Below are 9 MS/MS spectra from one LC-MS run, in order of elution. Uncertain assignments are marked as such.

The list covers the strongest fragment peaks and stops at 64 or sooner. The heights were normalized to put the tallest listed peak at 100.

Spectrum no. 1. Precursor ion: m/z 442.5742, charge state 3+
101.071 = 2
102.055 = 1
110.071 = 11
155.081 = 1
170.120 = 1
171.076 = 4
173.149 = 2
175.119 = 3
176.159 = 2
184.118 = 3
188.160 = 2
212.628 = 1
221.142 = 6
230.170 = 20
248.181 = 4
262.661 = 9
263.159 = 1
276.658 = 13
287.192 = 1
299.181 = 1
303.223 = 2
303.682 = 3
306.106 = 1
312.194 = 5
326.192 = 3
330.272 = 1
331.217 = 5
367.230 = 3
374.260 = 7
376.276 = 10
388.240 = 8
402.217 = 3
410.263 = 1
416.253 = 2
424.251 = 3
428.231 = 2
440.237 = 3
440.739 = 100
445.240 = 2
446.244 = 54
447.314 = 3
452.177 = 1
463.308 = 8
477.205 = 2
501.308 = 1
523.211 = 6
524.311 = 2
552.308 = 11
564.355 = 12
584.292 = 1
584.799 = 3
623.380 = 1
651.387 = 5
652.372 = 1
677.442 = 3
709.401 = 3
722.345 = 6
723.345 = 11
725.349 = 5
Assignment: [+229.1629]-TDPGEQAK[+229.1629] + a sodium ion in place of a proton (+21.982 Da) (site open) (85%)
Species: Bos taurus
What each peak is: 376.276 -> y1, 447.314 -> y2, 440.739 -> y6++, 331.217 -> b1, 446.244 -> b2, 428.231 -> b2-H2O, 303.223 -> a1, 155.081 -> int. PG, 306.106 -> int. PGE[+21.9819], 101.071 -> immonium Q, 230.170 -> intact tag

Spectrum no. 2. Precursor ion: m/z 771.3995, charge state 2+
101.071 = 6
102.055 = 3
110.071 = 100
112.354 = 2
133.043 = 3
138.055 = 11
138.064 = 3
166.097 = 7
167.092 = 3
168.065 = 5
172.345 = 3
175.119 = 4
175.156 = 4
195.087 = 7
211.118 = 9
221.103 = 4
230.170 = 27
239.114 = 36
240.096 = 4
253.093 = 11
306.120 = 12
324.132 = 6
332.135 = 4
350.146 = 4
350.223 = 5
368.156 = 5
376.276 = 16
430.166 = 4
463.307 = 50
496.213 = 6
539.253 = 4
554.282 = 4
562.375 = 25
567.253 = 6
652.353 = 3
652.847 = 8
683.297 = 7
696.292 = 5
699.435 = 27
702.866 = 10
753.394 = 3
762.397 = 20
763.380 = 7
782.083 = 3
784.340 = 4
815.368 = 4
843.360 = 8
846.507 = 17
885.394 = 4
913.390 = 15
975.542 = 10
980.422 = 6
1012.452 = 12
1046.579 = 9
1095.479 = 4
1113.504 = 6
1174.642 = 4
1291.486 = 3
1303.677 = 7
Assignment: HTEQAEFHVSK[+229.1629] (99%)
Elemental formula: C65[13C]4H105N18[15N]O21; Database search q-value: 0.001; Species: Bos taurus
What each peak is: 376.276 -> y1, 463.307 -> y2, 562.375 -> y3, 699.435 -> y4, 846.507 -> y5, 975.542 -> y6, 1046.579 -> y7, 1174.642 -> y8, 1303.677 -> y9, 652.353 -> y9++, 702.866 -> y10++, 239.114 -> b2, 368.156 -> b3, 496.213 -> b4, 567.253 -> b5, 696.292 -> b6, 843.360 -> b7, 980.422 -> b8, 221.103 -> b2-H2O, 350.146 -> b3-H2O, 211.118 -> a2, 539.253 -> a5, 815.368 -> a7, 762.397 -> prec-H2O++, 101.071 -> immonium Q, 102.055 -> immonium E, 110.071 -> immonium H, 230.170 -> intact tag

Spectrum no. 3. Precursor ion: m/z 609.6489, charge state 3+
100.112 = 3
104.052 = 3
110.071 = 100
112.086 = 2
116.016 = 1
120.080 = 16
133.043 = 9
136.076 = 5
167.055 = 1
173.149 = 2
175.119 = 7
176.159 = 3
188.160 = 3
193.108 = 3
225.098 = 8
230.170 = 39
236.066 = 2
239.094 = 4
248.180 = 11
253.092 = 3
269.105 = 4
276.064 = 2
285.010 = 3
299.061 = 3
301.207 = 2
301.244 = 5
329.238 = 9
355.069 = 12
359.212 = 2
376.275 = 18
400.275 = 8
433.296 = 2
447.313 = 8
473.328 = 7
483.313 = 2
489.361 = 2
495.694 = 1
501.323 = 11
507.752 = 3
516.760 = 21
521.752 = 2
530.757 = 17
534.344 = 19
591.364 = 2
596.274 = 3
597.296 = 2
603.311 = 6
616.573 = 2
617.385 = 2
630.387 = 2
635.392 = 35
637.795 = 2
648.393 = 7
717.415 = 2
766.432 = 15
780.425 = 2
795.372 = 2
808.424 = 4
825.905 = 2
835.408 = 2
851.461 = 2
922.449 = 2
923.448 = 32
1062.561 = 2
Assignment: [+229.1629]-VATFC[+57.0215]DHMTSAK[+229.1629] with an M+1 precursor (99%)
Elemental formula: C73[13C]8H130N18[15N]2O23S2; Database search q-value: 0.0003; Species: Bos taurus
What each peak is: 376.275 -> y1, 447.313 -> y2, 534.344 -> y3, 635.392 -> y4, 766.432 -> y5, 329.238 -> b1, 400.275 -> b2, 501.323 -> b3, 648.393 -> b4, 808.424 -> b5, 923.448 -> b6, 530.757 -> b7++, 596.274 -> b8++, 617.385 -> y4-H2O, 483.313 -> b3-H2O, 630.387 -> b4-H2O, 521.752 -> b7-H2O++, 637.795 -> b9-H2O++, 301.244 -> a1, 473.328 -> a3, 780.425 -> a5, 603.311 -> prec-H2O+++, 225.098 -> int. DH-CO, 253.092 -> int. DH, 269.105 -> int. HM, 276.064 -> int. C[+57.0215]D, 104.052 -> immonium M, 110.071 -> immonium H, 120.080 -> immonium F, 133.043 -> immonium C(cam), 230.170 -> intact tag

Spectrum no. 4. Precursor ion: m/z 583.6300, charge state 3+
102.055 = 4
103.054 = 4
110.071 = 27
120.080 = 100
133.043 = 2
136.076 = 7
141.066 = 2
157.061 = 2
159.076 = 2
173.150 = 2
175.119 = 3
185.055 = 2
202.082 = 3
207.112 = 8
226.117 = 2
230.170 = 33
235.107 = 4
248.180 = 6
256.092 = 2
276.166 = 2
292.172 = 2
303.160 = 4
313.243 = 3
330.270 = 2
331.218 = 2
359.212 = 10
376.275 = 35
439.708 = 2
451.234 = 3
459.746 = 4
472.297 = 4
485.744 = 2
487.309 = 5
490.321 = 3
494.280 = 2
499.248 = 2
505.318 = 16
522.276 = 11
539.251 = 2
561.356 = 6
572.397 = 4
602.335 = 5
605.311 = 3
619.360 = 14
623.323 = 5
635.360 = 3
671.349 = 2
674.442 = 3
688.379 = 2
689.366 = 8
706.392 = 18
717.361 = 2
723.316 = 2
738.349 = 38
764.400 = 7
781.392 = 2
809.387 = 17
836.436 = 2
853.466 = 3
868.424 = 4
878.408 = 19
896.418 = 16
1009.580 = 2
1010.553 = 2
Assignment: [+229.1629]-EYTDASFSNQ[+0.9840]K[+229.1629] (98%)
Elemental formula: C71[13C]8H119N15[15N]2O27; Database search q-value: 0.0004; Species: Bos taurus
What each peak is: 376.275 -> y1, 505.318 -> y2, 619.360 -> y3, 706.392 -> y4, 853.466 -> y5, 359.212 -> b1, 522.276 -> b2, 623.323 -> b3, 738.349 -> b4, 809.387 -> b5, 896.418 -> b6, 487.309 -> y2-H2O, 602.335 -> y3-NH3, 688.379 -> y4-H2O, 689.366 -> y4-NH3, 836.436 -> y5-NH3, 605.311 -> b3-H2O, 878.408 -> b6-H2O, 331.218 -> a1, 494.280 -> a2, 781.392 -> a5, 868.424 -> a6, 141.066 -> int. AS-H2O, 159.076 -> int. AS, 202.082 -> int. SN, 207.112 -> int. SF-CO, 235.107 -> int. SF, 102.055 -> immonium E, 120.080 -> immonium F, 136.076 -> immonium Y, 230.170 -> intact tag

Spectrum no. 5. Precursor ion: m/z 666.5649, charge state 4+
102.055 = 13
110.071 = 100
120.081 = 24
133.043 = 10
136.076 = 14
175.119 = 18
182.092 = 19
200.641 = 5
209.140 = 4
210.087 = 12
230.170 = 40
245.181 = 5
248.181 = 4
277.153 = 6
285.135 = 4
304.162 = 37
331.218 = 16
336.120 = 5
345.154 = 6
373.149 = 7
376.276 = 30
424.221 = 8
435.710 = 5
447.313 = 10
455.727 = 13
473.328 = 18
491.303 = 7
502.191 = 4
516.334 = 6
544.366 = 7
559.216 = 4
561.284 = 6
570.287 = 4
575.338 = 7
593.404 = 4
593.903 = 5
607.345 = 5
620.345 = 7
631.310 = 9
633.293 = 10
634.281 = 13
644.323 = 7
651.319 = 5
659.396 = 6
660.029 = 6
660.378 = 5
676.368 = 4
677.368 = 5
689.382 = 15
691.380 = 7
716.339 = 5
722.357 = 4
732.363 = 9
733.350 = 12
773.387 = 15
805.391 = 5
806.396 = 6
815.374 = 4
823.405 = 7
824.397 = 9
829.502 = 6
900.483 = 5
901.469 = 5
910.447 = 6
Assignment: [+229.1629]-TPFNPNHTYESEFHVSQN[+0.9840]ER (95%)
Elemental formula: C114[13C]4H168N31[15N]O39; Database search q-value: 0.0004
What each peak is: 175.119 -> y1, 304.162 -> y2, 634.281 -> y5, 733.350 -> y6, 435.710 -> y7++, 331.218 -> b1, 575.338 -> b3, 689.382 -> b4, 900.483 -> b6, 651.319 -> b9++, 561.284 -> b8-NH3++, 815.374 -> b12-NH3++, 285.135 -> int. FH, 102.055 -> immonium E, 110.071 -> immonium H, 120.081 -> immonium F, 136.076 -> immonium Y, 230.170 -> intact tag

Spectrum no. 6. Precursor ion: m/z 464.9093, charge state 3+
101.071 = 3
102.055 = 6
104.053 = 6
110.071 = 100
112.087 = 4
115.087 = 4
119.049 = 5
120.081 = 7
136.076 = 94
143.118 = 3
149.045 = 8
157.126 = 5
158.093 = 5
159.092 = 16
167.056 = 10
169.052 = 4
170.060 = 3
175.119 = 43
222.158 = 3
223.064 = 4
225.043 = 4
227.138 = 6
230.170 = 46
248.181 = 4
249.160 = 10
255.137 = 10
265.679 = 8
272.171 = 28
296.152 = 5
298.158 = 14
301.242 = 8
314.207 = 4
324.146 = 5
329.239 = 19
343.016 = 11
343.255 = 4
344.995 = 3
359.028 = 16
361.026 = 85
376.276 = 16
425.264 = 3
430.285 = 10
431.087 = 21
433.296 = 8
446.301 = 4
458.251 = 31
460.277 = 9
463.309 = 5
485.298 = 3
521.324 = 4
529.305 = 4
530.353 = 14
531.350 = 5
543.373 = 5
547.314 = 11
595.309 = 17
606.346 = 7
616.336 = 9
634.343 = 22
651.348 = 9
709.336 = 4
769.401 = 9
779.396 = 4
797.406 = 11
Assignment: [+229.1629]-VMSSYHWPR with an M+1 precursor (99%)
Elemental formula: C61[13C]4H95N16[15N]O15S; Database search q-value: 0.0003
What each peak is: 175.119 -> y1, 272.171 -> y2, 458.251 -> y3, 595.309 -> y4, 298.158 -> y4++, 329.239 -> b1, 460.277 -> b2, 547.314 -> b3, 634.343 -> b4, 797.406 -> b5, 158.093 -> y1-NH3, 529.305 -> b3-H2O, 616.336 -> b4-H2O, 779.396 -> b5-H2O, 301.242 -> a1, 606.346 -> a4, 296.152 -> int. HW-CO, 324.146 -> int. HW, 104.053 -> immonium M, 110.071 -> immonium H, 112.087 -> immonium R-NH3, 136.076 -> immonium Y, 159.092 -> immonium W, 230.170 -> intact tag

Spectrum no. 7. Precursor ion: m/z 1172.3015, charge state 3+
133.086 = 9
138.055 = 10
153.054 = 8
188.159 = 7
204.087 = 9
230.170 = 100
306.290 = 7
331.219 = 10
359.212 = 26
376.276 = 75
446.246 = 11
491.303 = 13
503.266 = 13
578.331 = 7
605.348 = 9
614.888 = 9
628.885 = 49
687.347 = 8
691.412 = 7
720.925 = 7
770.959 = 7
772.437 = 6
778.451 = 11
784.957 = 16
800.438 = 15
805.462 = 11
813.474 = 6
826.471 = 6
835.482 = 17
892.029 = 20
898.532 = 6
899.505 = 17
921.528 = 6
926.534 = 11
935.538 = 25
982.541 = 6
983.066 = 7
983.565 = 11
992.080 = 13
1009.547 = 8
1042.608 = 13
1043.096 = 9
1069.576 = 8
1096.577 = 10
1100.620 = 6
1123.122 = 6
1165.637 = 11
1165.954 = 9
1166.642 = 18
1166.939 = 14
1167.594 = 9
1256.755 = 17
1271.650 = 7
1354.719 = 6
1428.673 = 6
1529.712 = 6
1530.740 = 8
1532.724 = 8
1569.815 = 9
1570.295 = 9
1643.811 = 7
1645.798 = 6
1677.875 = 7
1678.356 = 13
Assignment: [+229.1629]-ESGPSLVK[+229.1629]PSQTLSLTC[+57.0215]TTSGFSLSDK[+229.1629] (75%)
What each peak is: 376.276 -> y1, 491.303 -> y2, 578.331 -> y3, 691.412 -> y4, 778.451 -> y5, 982.541 -> y7, 1069.576 -> y8, 1271.650 -> y10, 1532.724 -> y12, 359.212 -> b1, 446.246 -> b2, 503.266 -> b3, 687.347 -> b5, 800.438 -> b6, 899.505 -> b7, 1256.755 -> b8, 628.885 -> b8++, 720.925 -> b10++, 784.957 -> b11++, 835.482 -> b12++, 892.029 -> b13++, 935.538 -> b14++, 992.080 -> b15++, 1042.608 -> b16++, 1570.295 -> b26++, 1569.815 -> y26-H2O++, 826.471 -> b12-H2O++, 926.534 -> b14-H2O++, 983.066 -> b15-H2O++, 983.565 -> b15-NH3++, 331.219 -> a1, 772.437 -> a6, 1166.642 -> prec-NH3+++, 230.170 -> intact tag

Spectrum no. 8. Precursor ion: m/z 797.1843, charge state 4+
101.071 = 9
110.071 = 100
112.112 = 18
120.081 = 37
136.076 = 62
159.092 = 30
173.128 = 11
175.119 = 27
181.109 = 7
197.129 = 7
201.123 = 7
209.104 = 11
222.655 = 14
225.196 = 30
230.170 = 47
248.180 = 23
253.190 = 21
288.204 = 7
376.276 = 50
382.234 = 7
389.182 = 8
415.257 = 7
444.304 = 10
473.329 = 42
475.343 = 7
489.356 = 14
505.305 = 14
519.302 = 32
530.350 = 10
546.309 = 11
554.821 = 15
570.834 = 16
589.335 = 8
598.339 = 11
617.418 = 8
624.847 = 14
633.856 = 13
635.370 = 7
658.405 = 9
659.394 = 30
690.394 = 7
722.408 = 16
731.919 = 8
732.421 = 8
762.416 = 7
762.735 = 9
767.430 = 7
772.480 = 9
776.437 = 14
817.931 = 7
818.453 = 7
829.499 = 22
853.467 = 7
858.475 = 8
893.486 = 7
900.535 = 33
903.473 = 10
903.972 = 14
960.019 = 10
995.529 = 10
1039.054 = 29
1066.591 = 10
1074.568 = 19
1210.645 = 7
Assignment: [+229.1629]-ATSGLLGAHASAITAYALSLTEAPEDLRR with an M+1 precursor (99%)
Elemental formula: C136[13C]4H231N38[15N]O45; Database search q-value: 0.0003; Species: Bos taurus
What each peak is: 175.119 -> y1, 444.304 -> y3, 222.655 -> y3++, 903.473 -> y16++, 960.019 -> y17++, 995.529 -> y18++, 1039.054 -> y19++, 1074.568 -> y20++, 546.309 -> b4, 659.394 -> b5, 772.480 -> b6, 829.499 -> b7, 900.535 -> b8, 519.302 -> b9++, 554.821 -> b10++, 598.339 -> b11++, 633.856 -> b12++, 690.394 -> b13++, 776.437 -> b15++, 893.486 -> b17++, 589.335 -> b11-H2O++, 624.847 -> b12-H2O++, 731.919 -> b14-H2O++, 173.128 -> int. LS-CO, 181.109 -> int. AH-CO, 201.123 -> int. LS, 209.104 -> int. AH, 415.257 -> int. LSLT, 110.071 -> immonium H, 136.076 -> immonium Y, 230.170 -> intact tag, 732.421 -> b14-H2O++ iso1, 903.972 -> y16++ iso1

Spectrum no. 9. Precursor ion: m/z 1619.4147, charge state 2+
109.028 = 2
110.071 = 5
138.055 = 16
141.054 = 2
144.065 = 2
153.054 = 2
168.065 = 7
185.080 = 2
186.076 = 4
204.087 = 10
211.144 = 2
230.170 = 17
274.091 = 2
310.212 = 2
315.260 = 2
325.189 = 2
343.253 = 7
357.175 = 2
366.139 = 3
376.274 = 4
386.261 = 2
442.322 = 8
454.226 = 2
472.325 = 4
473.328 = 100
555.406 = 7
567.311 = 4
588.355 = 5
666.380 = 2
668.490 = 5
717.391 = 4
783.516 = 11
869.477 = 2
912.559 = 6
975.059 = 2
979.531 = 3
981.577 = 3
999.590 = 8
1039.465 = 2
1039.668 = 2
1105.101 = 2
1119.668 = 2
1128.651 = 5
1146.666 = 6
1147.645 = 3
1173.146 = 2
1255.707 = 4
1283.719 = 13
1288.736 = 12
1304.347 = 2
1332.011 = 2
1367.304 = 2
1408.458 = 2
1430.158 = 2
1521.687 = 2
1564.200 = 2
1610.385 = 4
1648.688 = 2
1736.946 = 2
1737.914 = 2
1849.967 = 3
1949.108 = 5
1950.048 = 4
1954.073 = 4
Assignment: [+229.1629]-IVLLDESFHPLNELVPLVYVEDPK[+229.1629] with an M+1 precursor (99%)
Elemental formula: C147[13C]8H244N30[15N]2O42; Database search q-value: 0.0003; Species: Bos taurus
What each peak is: 376.274 -> y1, 473.328 -> y2, 588.355 -> y3, 717.391 -> y4, 979.531 -> y6, 1288.736 -> y9, 343.253 -> b1, 442.322 -> b2, 555.406 -> b3, 668.490 -> b4, 783.516 -> b5, 912.559 -> b6, 999.590 -> b7, 1146.666 -> b8, 1283.719 -> b9, 1736.946 -> b13, 1949.108 -> b15, 975.059 -> b15++, 981.577 -> b7-H2O, 1128.651 -> b8-H2O, 315.260 -> a1, 1610.385 -> prec-NH3++, 211.144 -> int. PL, 310.212 -> int. LVP, 325.189 -> int. PLN, 357.175 -> int. LNE, 454.226 -> int. PLNE, 567.311 -> int. PLNEL, 666.380 -> int. PLNELV, 110.071 -> immonium H, 230.170 -> intact tag

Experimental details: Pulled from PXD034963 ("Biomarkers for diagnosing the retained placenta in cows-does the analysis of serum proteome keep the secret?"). The sample originates from Bos taurus. Sample conditions: material: serum; time: 12-24 h after calving; mixed groups: retained placenta and physiologic puerperium samples plus pooled internal standard. Cleavage enzyme: trypsin. The data come from Q Exactive.